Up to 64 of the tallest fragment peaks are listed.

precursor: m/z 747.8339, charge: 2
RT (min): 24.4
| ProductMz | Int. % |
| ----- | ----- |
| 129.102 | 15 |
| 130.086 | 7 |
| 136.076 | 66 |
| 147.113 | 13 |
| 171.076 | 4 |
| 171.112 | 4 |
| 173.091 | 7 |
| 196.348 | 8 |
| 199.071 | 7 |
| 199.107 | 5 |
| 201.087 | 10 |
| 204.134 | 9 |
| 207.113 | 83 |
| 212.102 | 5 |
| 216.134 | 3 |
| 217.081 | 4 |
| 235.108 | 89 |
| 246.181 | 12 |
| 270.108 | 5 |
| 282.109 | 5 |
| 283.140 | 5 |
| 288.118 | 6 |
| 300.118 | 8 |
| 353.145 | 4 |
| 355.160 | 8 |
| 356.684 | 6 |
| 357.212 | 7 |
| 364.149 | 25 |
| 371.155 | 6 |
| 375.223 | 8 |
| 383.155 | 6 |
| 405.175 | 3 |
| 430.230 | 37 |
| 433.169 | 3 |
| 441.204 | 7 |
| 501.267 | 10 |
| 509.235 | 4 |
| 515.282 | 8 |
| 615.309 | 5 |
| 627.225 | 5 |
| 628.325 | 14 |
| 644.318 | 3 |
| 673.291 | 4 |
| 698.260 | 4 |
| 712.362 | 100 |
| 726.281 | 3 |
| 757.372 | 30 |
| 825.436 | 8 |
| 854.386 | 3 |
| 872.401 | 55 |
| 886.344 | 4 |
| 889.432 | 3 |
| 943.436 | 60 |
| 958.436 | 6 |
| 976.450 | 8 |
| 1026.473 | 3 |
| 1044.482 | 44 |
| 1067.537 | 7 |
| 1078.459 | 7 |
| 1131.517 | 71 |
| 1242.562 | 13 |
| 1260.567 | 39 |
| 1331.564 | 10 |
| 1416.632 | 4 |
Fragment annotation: [(129.102, "y1-18"), (130.086, "y1-17"), (136.076, "Y immonium"), (147.113, "y1"), (173.091, "internal TA"), (199.071, "internal ES-18"), (201.087, "internal AE"), (207.113, "a2"), (217.081, "internal ES"), (235.108, "b2"), (246.181, "y2"), (270.108, "internal AES-18"), (288.118, "internal AES"), (357.212, "y3-18"), (364.149, "b3"), (375.223, "y3"), (383.155, "internal EN(-17.03)GV"), (433.169, "b4-18"), (628.325, "y6"), (757.372, "y7"), (854.386, "y8-18"), (872.401, "y8"), (943.436, "y9"), (1026.473, "y10-18"), (1044.482, "y10"), (1131.517, "y11"), (1260.567, "y12")]
Top hit: YAESTADEN(-17.03)GVEVK
Confidence in the match: moderate, 70%
Precursor neutral mass: 1493.653 Da

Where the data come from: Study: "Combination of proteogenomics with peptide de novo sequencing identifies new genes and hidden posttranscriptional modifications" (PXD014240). The specimen is from Sordaria macrospora. Experimental condition: strain: R19027 (wild type); genotype: wild type; genome: PRJNA391581; material: mycelium; time: 7 days; medium: BMM liquid medium; method: trypsin digestion, pH 8. The protein sample was treated with trypsin for digestion.